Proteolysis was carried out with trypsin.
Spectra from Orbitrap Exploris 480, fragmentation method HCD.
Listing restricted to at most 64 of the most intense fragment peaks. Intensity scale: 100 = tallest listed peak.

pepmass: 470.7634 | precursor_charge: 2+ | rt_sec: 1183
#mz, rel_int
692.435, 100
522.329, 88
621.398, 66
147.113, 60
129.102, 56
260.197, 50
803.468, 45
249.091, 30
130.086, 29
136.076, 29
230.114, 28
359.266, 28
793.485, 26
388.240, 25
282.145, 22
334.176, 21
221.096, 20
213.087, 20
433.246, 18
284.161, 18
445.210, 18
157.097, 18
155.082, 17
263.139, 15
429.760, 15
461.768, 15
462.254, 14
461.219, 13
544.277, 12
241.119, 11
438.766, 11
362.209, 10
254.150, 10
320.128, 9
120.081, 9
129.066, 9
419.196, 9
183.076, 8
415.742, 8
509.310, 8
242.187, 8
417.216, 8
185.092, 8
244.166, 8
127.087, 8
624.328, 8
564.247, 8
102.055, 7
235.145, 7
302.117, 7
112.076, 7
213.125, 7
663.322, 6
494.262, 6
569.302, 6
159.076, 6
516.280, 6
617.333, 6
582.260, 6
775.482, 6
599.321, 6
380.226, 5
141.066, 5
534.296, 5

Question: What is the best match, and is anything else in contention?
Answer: M[Oxidation]TAVYVLK, high

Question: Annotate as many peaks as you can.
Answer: y_1 147.113, y_2 260.197, y_3 359.266, y_4 522.329, y_5 621.398, y_6 692.435, y_7 793.485, b_2 249.091, b_3 320.128, b_4 419.196, b_5 582.260, y_1-H2O 129.102, y_1-NH3 130.086, y_2-H2O 242.187, y_7-H2O++ 388.240, b_2-CH4SO 185.092, b_3-H2O 302.117, b_5-H2O 564.247, b_6-CH4SO 617.333, b_6-H2O 663.322, a_2 221.096, precursor-CH4SO++ 438.766, precursor-NH3++ 462.254, int. VY-CO 235.145, int. VY 263.139, int. AVY 334.176, int. VYV 362.209, int. AVYV 433.246, immonium Y 136.076

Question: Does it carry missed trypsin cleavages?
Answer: Count: 0.

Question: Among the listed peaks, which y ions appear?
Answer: y1, y2, y3, y4, y5, y6 and y7.

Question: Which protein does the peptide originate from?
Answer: H(2)/formate:CoB-CoM heterodisulfide,ferredoxin reductase subunit C2 (hdrC2, Q6LYD7, Methanococcus maripaludis), residues 116 to 123.